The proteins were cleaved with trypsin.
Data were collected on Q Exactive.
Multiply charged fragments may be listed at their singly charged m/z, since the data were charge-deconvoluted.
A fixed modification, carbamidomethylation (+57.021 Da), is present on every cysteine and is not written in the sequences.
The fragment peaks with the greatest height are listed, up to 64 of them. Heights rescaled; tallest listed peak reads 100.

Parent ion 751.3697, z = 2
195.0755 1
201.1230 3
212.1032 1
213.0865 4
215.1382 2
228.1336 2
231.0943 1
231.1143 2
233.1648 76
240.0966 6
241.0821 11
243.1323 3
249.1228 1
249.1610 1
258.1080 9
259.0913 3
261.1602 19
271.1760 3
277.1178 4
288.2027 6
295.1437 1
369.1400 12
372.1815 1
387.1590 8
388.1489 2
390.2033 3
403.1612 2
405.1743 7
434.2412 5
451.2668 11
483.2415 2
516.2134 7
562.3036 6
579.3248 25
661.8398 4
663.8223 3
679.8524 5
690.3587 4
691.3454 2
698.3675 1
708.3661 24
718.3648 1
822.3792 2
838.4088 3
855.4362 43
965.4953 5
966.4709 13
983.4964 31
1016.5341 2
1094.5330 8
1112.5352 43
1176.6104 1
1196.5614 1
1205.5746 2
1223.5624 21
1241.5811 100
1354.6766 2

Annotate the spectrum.
y2 = 288.2027, y3 = 451.2668, y4 = 579.3248, y5 = 708.3661, y6 = 855.4362, y7 = 983.4964, y8 = 1112.5352, y9 = 1241.5811, y10 = 1354.6766, b2 = 261.1602, b3 = 390.2033, y2-NH3 = 271.1760, y3-NH3 = 434.2412, y4-NH3 = 562.3036, y5-H2O = 690.3587, y5-NH3 = 691.3454, y6-NH3 = 838.4088, y7-NH3 = 966.4709, y7-H2O 2+ = 483.2415, y8-H2O = 1094.5330, y9-H2O = 1223.5624, a2 = 233.1648, internal IE-CO = 215.1382, internal EQ-H2O = 240.0966, internal EE-H2O = 241.0821, internal IE = 243.1323, internal FE-CO = 249.1228, internal EQ = 258.1080, internal EE = 259.0913, internal FE = 277.1178, internal EQF = 405.1743

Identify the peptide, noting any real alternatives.
FIEEQFEQYLR
Conf.: confident, 99%